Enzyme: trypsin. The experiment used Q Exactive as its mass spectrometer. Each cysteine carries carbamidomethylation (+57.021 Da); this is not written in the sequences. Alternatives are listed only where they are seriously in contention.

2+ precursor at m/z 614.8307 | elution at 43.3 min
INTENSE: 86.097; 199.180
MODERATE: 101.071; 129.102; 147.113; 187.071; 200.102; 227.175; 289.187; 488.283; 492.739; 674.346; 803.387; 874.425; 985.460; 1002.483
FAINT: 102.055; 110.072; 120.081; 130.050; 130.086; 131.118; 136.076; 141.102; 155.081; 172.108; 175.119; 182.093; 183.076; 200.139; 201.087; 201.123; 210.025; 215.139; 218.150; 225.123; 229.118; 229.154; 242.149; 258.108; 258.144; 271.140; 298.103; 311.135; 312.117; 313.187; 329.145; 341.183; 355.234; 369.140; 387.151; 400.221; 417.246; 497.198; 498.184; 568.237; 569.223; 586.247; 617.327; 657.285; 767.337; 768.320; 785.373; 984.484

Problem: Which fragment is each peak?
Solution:
147.113 y1 +K
218.150 y2 +A
289.187 y3 +A
417.246 y4 +Q
488.283 y5 +A
617.327 y6 +E
674.346 y7 +G
803.387 y8 +E
874.425 y9 +A
1002.483 y10 +Q
227.175 b2 +II
355.234 b3 +Q
129.102 y1-H2O
130.086 y1-NH3
200.139 y2-H2O
201.123 y2-NH3
400.221 y4-NH3
785.373 y8-H2O
985.460 y10-NH3
492.739 y10-H2O++
199.180 a2
172.108 internal QA-CO
183.076 internal AE-H2O
187.071 internal EG
200.102 internal QA
201.087 internal AE
242.149 internal IQ
258.108 internal AEG
271.140 internal AQA
311.135 internal QAE-H2O
313.187 internal IQA
329.145 internal QAE
387.151 internal AEGE
86.097 imm L/I
101.071 imm Q
102.055 imm E

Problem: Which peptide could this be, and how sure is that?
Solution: IIQAEGEAQAAK
How sure: high
Competing matches: none in contention